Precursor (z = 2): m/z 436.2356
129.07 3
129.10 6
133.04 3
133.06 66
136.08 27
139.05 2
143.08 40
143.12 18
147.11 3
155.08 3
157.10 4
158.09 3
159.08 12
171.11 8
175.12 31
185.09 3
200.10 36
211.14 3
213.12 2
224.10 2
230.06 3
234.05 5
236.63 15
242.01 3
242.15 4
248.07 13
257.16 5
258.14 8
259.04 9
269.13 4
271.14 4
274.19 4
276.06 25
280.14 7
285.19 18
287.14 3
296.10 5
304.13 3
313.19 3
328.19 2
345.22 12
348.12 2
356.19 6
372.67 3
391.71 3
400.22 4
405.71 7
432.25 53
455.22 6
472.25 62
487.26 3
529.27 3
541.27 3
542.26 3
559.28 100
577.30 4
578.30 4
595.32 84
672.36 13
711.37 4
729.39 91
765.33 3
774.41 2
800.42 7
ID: AAGLSPAER
Posterior probability: 99%
Modified residues: none; Molecular formula: C36H62N12O13; Cleavages seen: 6 of 8; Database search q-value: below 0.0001; Order taken from the database: P6-E8
Fragment assignments: internal-AG at 129.07, b2 at 143.08, internal-GL-28 at 143.12, internal-SP-28 at 157.10, y1-17 at 158.09, internal-GL at 171.11, y1 at 175.12, internal-SP at 185.09, b3 at 200.10, y4^2 at 236.63, internal-AGL at 242.15, internal-GLS at 258.14, y5-18^2 at 271.14, y5^2 at 280.14, a4 at 285.19, y2-17 at 287.14, b4 at 313.19, y7-18^2 at 356.19, y8-18^2 at 391.71, b5 at 400.22, y4-17 at 455.22, y4 at 472.25, y5-18 at 541.27, y5-17 at 542.26, y5 at 559.28, y6 at 672.36, y7-18 at 711.37, y7 at 729.39, y8 at 800.42

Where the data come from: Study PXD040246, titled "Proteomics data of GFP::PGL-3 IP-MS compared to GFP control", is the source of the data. Organism of origin: Caenorhabditis elegans. Recorded for this sample: material: embryos; treatment: heat stress (26 °C); extract: GFP-Trap immunoprecipitation. Protease: trypsin. MS2 spectra: HCD, acquired on Orbitrap Exploris 480.